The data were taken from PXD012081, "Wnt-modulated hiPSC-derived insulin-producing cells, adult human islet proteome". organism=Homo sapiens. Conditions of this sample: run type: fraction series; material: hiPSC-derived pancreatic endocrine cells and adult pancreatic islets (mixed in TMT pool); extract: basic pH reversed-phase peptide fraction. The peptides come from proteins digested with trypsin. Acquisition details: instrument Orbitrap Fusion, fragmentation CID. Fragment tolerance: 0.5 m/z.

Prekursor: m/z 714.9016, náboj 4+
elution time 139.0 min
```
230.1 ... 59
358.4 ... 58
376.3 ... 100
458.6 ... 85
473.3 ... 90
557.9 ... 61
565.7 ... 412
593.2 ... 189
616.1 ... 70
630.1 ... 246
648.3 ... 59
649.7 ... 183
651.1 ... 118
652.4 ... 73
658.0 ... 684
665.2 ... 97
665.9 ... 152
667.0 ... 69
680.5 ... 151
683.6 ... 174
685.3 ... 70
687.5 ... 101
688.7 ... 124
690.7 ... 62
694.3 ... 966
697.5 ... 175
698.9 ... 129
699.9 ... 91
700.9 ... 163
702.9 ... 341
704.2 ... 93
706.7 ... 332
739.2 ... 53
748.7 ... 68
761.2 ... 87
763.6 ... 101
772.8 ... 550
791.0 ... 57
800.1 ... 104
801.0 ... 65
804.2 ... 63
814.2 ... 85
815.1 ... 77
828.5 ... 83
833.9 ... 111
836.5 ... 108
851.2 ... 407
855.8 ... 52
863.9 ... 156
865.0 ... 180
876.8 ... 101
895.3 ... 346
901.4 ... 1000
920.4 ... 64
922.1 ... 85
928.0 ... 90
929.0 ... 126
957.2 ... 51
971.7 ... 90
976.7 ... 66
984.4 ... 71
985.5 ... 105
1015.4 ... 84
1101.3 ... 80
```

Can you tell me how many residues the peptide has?
Length: 21 residues.

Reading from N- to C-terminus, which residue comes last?
R, arginine.

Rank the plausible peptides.
1) [TMT6plex]-QK[TMT6plex]LSVDEAVDVGLVNEELRER, 0.99

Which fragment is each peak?
458.6 [b4++], 473.3 [y7++], 565.7 [b6++], 630.1 [b7++], 685.3 [y5-NH3], 687.5 [a2], 697.5 [b2-H2O], 763.6 [b10-H2O++], 772.8 [b10++], 791.0 [y14-H2O++], 800.1 [y14++], 828.5 [b3], 833.9 [y20+++], 895.3 [b20+++], 922.1 [y16++], 971.7 [y17++], 1015.4 [y18++]

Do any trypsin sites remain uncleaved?
Total missed: 2 (after K2 and R19).